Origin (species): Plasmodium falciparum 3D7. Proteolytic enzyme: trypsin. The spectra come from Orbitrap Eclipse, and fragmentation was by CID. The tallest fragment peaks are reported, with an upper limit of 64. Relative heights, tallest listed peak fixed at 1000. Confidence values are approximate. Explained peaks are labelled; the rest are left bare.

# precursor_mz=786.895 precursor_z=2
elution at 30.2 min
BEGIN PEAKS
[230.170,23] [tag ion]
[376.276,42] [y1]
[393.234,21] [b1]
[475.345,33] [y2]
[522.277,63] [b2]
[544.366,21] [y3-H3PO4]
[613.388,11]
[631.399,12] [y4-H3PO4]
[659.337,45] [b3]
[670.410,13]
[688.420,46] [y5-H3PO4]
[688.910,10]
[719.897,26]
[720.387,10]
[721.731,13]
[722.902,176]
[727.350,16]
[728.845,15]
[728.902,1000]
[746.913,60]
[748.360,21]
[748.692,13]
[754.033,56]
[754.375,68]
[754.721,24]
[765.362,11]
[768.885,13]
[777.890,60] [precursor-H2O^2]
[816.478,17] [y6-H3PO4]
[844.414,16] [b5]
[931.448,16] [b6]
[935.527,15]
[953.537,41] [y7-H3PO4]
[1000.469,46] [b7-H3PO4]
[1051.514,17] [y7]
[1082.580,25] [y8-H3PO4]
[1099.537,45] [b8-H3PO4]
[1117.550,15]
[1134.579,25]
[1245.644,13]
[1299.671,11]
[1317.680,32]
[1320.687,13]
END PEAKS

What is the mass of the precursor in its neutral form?
Applying (m/z − 1.00728) × 2 yields 1571.775 Da.

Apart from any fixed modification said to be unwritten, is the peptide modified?
Yes, the peptide has a TMT 6/10/11-plex tag on the N-terminus, phosphorylation on S7 and a TMT 6/10/11-plex tag on K9.

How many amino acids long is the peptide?
9 residues long.

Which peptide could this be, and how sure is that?
1. [+229.1629]-YEHQGSS[+79.9663]VK[+229.1629], 98%

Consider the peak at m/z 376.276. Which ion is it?
m/z 376.276 corresponds to y1, i.e. the last residue (K), charge 1+.